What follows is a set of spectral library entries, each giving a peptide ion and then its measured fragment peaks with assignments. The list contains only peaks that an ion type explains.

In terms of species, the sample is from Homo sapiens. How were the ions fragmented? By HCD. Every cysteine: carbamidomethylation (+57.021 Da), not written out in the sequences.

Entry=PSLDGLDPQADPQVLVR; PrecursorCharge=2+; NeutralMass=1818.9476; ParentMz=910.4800
m/z,INTENSITY %,assignment
167.082,4,b2-H2O
175.119,11,y1
185.092,11,b2
280.166,10,b3-H2O
298.176,5,b3
387.271,4,y3
413.204,23,b4
452.216,3,b5-H2O
555.314,17,a6
561.818,4,y10++
565.297,3,b6-H2O
583.308,8,b6
680.322,4,b7-H2O
698.336,64,b7
711.453,55,y6
826.473,4,y7
897.513,9,y8
1025.577,4,y9
1109.515,15,b11
1122.628,100,y10
1237.658,23,y11
1407.755,4,y13
1522.774,4,y14
Estimated confidence: 99%

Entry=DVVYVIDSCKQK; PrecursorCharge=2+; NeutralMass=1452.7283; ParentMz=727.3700
m/z,INTENSITY %,assignment
129.103,51,y1-H2O
136.076,38,immonium Y
147.113,21,y1
187.108,42,a2
215.103,100,b2
235.144,21,int VY-CO
263.138,21,int VY
275.172,10,y2
314.171,93,b3
362.207,11,int VVY
477.236,40,b4
489.258,12,y8++
570.791,52,y9++
576.302,17,b5
620.326,20,y10++
650.330,22,y5
765.356,40,y6
878.442,72,y7
977.509,44,y8
1140.573,64,y9
1239.636,14,y10
Estimated confidence: 99%